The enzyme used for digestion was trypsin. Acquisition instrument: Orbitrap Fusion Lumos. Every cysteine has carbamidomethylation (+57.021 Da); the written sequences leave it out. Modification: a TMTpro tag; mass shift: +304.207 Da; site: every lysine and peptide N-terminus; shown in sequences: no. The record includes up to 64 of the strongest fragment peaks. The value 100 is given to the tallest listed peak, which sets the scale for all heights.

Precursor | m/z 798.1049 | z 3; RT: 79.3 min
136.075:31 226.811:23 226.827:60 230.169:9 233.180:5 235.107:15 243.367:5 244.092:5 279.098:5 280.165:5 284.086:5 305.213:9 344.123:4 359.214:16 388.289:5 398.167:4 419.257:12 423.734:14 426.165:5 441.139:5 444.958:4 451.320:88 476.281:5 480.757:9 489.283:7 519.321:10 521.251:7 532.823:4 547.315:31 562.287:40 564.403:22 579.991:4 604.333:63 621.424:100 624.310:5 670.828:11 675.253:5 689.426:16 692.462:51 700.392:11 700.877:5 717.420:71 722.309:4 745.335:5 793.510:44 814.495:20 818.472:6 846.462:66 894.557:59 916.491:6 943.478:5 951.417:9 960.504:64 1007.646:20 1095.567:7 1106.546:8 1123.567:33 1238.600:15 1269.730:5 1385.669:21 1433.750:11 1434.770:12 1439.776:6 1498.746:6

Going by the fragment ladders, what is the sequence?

Precursor m/z 798.1049 at 3+ works out to 2391.293 Da neutral mass.

For the y series, read from the C-terminus and start from water plus a proton (19.018):
y1 451.320: +432.302 = K(+304.21)
y2 564.403: +113.083 = L/I
y3 621.424: +57.021 = G
y4 692.462: +71.038 = A
y5 793.510: +101.048 = T
y6 894.557: +101.047 = T
y7 1007.646: +113.089 = L/I
y9 1269.730: +262.084 = tentatively D + F, or M + M, order unknown
From the end of the y ladder to the whole peptide (MH+): 1122.57 = an unresolved gap

b fragments, read from the N-terminus, starting with one proton (1.007):
b1 419.257: +418.250 = N with the terminal +304.21
b2 476.281: +57.024 = G
b3 547.315: +71.034 = A
b4 604.333: +57.018 = G
b5 717.420: +113.087 = L/I
b6 846.462: +129.042 = E
b7 960.504: +114.042 = N
b8 1123.567: +163.063 = Y
b9 1238.600: +115.033 = a gap consistent with D
b10 1385.669: +147.069 = F
b11 1498.746: +113.077 = L/I

From these steps alone: NGAGLENY<gap 115.033>FLTTAGLK. Read L as L or I.

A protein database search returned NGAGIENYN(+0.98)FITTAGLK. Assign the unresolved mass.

N(+0.98) accounts for the 115.033 gap (calc. 115.027).
Peptide mass: 2391.293 Da (calculated).

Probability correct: 99%
Peak identities: 136.075 immonium Y; 244.092 EN internal; 279.098 YN(+0.98) internal; 305.213 tag ion; 419.257 b1; 426.165 YN(+0.98)F internal; 451.320 y1; 476.281 b2; 519.321 a3; 547.315 b3; 564.403 y2; 604.333 b4; 621.424 y3; 689.426 a5; 692.462 y4; 700.392 b5-NH3; 717.420 b5; 793.510 y5; 818.472 a6; 846.462 b6; 894.557 y6; 943.478 b7-NH3; 960.504 b7; 1007.646 y7; 1095.567 a8; 1106.546 b8-NH3; 1123.567 b8; 1238.600 b9; 1269.730 y9; 1385.669 b10; 1498.746 b11